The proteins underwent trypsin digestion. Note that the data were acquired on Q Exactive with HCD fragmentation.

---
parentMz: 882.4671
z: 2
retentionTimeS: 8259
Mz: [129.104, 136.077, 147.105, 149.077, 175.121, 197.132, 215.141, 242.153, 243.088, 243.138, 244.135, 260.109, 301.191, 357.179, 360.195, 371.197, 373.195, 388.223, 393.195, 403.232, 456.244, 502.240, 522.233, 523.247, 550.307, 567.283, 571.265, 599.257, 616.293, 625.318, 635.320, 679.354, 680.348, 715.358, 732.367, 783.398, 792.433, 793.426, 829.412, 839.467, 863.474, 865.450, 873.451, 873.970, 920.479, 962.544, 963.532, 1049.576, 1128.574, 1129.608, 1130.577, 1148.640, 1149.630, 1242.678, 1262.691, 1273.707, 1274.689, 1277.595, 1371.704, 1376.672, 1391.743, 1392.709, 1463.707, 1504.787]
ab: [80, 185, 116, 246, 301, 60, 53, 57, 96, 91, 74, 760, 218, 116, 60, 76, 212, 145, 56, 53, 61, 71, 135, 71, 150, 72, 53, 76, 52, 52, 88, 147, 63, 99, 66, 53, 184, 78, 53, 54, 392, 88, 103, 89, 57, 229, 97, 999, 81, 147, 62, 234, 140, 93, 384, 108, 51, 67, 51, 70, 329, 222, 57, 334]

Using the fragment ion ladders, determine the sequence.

Neutral precursor mass: 1762.920 Da, from m/z 882.4671 at charge 2+.

With water plus a proton (19.018) as the starting point, the y ladder from the C-terminus reads:
y1 175.121: +156.103 = R
y3 403.232: +228.111 = possibly D + L/I, or E + V, or M + P (order not shown)
y4 550.307: +147.075 = F
y5 679.354: +129.047 = E
y6 792.433: +113.079 = L/I
y7 863.474: +71.041 = A
y8 962.544: +99.070 = V
y9 1049.576: +87.032 = S
y10 1148.640: +99.064 = V
y11 1262.691: +114.051 = N
y12 1391.743: +129.052 = E
Beyond the last y ion, up to the whole peptide (MH+): 372.18 = residues left unassigned

Series: b; read from: N-terminus; start: a proton (1.007):
b2 260.109: +259.102 = possibly C(+57.02) + V, or M + Q (order not shown)
b3 373.195: +113.086 = L/I
b4 502.240: +129.045 = E
b6 715.358: +213.118 = possibly G + R, or N + V (order not shown)

These steps get as far as {259.102}LENVSVALEF{228.111}R, leaving the gaps open. Mass does not tell L from I, so L stands for either.

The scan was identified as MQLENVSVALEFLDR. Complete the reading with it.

259.102 Da is MQ, whose residues add up to 259.099.
228.111 Da is LD, whose residues add up to 228.111.
The peptide's calculated mass is 1762.892 Da.

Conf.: 99%
Marked peaks: {"175.121": "y1", "215.141": "internal LE-CO", "242.153": "internal QL", "243.138": "internal LE", "260.109": "b2", "357.179": "internal LEN", "371.197": "internal QLE", "373.195": "b3", "403.232": "y3", "502.240": "b4", "550.307": "y4", "599.257": "b5-NH3", "679.354": "y5", "715.358": "b6", "792.433": "y6", "863.474": "y7", "873.451": "precursor-H2O²⁺", "962.544": "y8", "1049.576": "y9", "1148.640": "y10", "1262.691": "y11", "1391.743": "y12"}